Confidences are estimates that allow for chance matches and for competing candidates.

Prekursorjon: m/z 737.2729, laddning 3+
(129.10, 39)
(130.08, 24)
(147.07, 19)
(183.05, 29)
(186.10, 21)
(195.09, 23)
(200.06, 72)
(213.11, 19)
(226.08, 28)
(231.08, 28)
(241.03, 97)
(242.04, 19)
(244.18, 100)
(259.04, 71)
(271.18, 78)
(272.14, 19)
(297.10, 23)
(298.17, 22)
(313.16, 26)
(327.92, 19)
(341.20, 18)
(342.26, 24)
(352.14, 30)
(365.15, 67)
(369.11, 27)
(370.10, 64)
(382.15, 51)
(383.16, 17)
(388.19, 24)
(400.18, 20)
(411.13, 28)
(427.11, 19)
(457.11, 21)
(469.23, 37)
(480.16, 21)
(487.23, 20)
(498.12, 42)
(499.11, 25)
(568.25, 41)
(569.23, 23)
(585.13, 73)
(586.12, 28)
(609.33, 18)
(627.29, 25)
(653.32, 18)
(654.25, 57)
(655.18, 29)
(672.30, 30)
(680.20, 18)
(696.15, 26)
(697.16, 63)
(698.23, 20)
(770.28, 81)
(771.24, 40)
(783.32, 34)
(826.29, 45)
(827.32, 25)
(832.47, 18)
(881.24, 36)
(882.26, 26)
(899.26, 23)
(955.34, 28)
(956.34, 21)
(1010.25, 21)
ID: AQAVS(+79.97)EEEEEEEGQSSS(+79.97)PK
ID confidence: near certain
Modifications: phosphorylation on S5 and phosphorylation on S17 | Theoretical neutral mass: 2208.7985 Da | Bonds covered: 10 of 18 | Organism: Mus musculus | Order not shown by the fragments: A1-Q2, S5-E11, G13-Q14
Peaks accounted for:
mz,ion
129.10,y1-H2O
147.07,y1
183.05,b2-NH3
200.06,b2
226.08,y2-H2O
244.18,y2
271.18,b3
313.16,y3-H3PO4
370.10,b4
400.18,y4-H3PO4
411.13,y3
480.16,y4-H2O
487.23,y5-H3PO4
498.12,y4
568.25,b6-H3PO4
585.13,y5
586.12,y5 M+1
672.30,y7-H3PO4
696.15,y6-NH3
770.28,y7
771.24,y7 M+1
826.29,b8-H3PO4
827.32,b8-H3PO4 M+1
899.26,y8
955.34,b9-H3PO4
956.34,b9-H3PO4 M+1

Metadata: Organism(s): Mus musculus. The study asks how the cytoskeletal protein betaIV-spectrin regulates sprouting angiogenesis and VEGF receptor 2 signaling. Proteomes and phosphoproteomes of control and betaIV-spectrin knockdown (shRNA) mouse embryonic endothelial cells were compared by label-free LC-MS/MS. Conditions of this sample: material: endothelial cells; extract: phosphopeptide enrichment, TiO2. The mass spectrometer used for acquisition was Orbitrap Fusion Lumos. Fragment masses are of low resolution, good to about 0.5 m/z.